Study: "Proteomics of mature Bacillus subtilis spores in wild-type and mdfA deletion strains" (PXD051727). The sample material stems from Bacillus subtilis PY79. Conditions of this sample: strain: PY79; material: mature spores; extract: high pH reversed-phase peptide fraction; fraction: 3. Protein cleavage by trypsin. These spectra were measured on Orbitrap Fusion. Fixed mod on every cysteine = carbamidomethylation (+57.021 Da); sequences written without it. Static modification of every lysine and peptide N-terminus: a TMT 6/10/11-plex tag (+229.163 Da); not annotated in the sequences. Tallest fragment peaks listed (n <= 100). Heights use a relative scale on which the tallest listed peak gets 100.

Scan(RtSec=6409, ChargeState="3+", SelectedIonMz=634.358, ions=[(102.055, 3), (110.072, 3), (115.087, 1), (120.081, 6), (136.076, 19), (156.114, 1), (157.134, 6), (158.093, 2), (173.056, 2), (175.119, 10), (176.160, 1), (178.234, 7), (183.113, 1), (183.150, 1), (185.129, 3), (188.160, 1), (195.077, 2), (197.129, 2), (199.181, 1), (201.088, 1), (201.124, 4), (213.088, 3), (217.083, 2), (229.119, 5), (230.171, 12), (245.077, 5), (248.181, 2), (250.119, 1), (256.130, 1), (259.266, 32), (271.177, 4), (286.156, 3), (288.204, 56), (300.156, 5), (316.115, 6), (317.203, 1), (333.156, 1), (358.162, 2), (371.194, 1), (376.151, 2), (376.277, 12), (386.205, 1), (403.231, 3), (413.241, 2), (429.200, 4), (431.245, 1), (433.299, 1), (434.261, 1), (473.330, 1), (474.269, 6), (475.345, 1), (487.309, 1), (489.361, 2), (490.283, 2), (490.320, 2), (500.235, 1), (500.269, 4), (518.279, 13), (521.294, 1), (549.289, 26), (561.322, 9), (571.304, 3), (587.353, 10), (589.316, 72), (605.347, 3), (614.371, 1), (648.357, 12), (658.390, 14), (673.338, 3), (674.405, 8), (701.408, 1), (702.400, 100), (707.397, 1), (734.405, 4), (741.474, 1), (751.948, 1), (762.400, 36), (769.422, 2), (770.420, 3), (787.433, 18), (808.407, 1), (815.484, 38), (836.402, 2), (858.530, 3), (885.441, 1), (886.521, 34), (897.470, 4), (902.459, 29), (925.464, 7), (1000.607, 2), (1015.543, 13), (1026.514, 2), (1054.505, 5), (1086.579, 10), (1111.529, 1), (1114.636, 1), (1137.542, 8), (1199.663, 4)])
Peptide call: SNSAILAIDEALADIR (0.99)
Elemental formula: C79[13C]4H142N21[15N]O28; Backbone bonds with an ion: 15 of 15; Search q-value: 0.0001; Source protein: Replication-associated recombination protein A (rarA, O34528); Residues: 329-344; Organism: Bacillus subtilis; Order not shown by the fragments: none
Annotated peaks:
* 102.06 = imm. E
* 157.13 = internal AI-CO
* 158.09 = y1-NH3
* 175.12 = y1
* 185.13 = internal AI
* 201.09 = internal EA
* 201.12 = internal ID-CO
* 217.08 = internal DE-CO
* 229.12 = internal ID
* 230.17 = cleaved tag
* 245.08 = internal DE
* 271.18 = y2-NH3
* 288.20 = y2
* 300.16 = internal AID
* 316.12 = internal DEA
* 317.20 = b1
* 358.16 = internal IDE
* 371.19 = internal ALAD
* 386.21 = y3-NH3
* 403.23 = y3
* 413.24 = internal LAID
* 429.20 = internal AIDE
* 431.25 = b2
* 474.27 = y4
* 490.28 = a3
* 500.27 = b3-H2O
* 518.28 = b3
* 561.32 = a4
* 571.30 = b4-H2O
* 587.35 = y5
* 589.32 = b4
* 658.39 = y6
* 674.41 = a5
* 702.40 = b5
* 769.42 = y7-H2O
* 787.43 = y7
* 815.48 = b6
* 858.53 = a7
* 885.44 = y8-NH3
* 886.52 = b7
* 902.46 = y8
* 1015.54 = y9
* 1086.58 = y10
* 1114.64 = b9
* 1199.66 = y11